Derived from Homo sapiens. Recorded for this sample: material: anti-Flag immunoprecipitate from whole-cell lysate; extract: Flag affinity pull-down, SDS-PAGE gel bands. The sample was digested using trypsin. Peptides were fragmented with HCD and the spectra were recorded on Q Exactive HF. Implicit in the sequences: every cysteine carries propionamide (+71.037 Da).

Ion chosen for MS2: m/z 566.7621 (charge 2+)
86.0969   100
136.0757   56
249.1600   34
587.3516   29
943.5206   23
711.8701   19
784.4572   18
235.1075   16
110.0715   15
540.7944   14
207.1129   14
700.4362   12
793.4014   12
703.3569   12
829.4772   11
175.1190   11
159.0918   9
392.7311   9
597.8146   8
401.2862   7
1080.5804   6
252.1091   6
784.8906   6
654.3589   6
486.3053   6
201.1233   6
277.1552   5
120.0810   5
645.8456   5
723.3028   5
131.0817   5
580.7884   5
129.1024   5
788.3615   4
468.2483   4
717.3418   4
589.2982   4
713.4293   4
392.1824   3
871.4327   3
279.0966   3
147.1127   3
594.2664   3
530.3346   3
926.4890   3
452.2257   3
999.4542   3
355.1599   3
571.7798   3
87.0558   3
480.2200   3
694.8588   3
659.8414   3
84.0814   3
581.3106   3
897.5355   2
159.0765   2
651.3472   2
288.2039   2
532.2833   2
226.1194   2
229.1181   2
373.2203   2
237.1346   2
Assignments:
147.1127	y1 +K
717.3418	y5
788.3615	y6 +A
159.0765	b2 +SA
129.1024	y1-H2O
131.0817	a2
84.0814	imm. K-NH3
120.0810	imm. F
136.0757	imm. Y
159.0918	imm. W
Proposed sequence: SAWAMYFEK
Estimated probability: 0.98
Competing matches: none close
PTMs: none | Calculated mass: 1131.5059 Da | Mass error: +3.3 ppm | Bond coverage: 4 of 8 | Protein: Large subunit GTPase 1 homolog (LSG1, Q9H089) | Protein positions: 223-231 | Measured neutral mass: 1131.510 Da